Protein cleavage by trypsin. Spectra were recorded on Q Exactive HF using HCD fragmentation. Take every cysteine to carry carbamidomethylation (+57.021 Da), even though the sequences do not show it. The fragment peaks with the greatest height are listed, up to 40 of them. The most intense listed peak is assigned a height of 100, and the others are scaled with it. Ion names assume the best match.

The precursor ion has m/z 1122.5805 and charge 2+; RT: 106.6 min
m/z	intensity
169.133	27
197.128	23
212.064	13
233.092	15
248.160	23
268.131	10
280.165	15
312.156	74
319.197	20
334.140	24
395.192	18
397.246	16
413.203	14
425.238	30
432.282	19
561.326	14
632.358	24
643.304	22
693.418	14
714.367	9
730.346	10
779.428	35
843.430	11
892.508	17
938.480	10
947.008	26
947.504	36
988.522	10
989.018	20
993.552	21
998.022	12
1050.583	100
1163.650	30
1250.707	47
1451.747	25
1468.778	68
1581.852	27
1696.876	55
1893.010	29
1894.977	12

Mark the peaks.
169.133 -> internal PV-CO | 197.128 -> internal PV | 233.092 -> b2-H2O | 248.160 -> y2 | 312.156 -> internal PVD | 319.197 -> y3 | 334.140 -> b3-H2O | 413.203 -> internal TPVD | 425.238 -> internal PVDI | 432.282 -> y4 | 561.326 -> y5 | 632.358 -> y6 | 643.304 -> internal PVDIW(diox) | 779.428 -> y7 | 892.508 -> y8 | 938.480 -> y17-NH3++ | 947.008 -> y17++ | 947.504 -> y17++ iso1 | 988.522 -> y18-H2O++ | 989.018 -> y18-NH3++ | 993.552 -> y9 | 1050.583 -> y10 | 1163.650 -> y11 | 1250.707 -> y12 | 1451.747 -> y13-NH3 | 1468.778 -> y13 | 1581.852 -> y14 | 1696.876 -> y15 | 1893.010 -> y17

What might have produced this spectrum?
YSTPVDIW(diox)SIGTIFAELATK - 90%